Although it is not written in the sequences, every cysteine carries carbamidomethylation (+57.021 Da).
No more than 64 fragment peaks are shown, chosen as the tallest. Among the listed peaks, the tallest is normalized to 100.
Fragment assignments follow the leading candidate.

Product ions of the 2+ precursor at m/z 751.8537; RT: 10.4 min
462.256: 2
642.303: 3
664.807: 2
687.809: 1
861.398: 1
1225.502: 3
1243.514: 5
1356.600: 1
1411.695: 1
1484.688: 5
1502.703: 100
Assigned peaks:
  462.256 y4
  642.303 b5
  1243.514 b10
  1356.600 b11
  1225.502 b10-H2O
  1502.703 parent
Peptide: CRPVEHFDDSLK
Reliability: fairly confident, 90%
Other candidates: n/a
Modifications: only the fixed ones | Chemical formula: C64H99N19O21S | Calculated monoisotopic mass: 1501.6984 Da | Precursor error: -3.7 ppm | Intensity explained: 92% | Backbone bonds with an ion: 4 of 11 | Protein match: Peptide deformylase (def, B2UN70) | Protein positions: 17-28

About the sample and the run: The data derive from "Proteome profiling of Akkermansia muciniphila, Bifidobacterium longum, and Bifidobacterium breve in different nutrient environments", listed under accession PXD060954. Sample origin: Akkermansia muciniphila ATCC BAA-835. Sample conditions: strain: ATCC BAA-835; treatment: monoculture; medium: BHI base medium; material: cell pellet; time: 24 h. Proteolysis: trypsin. The measurements were made on timsTOF Pro.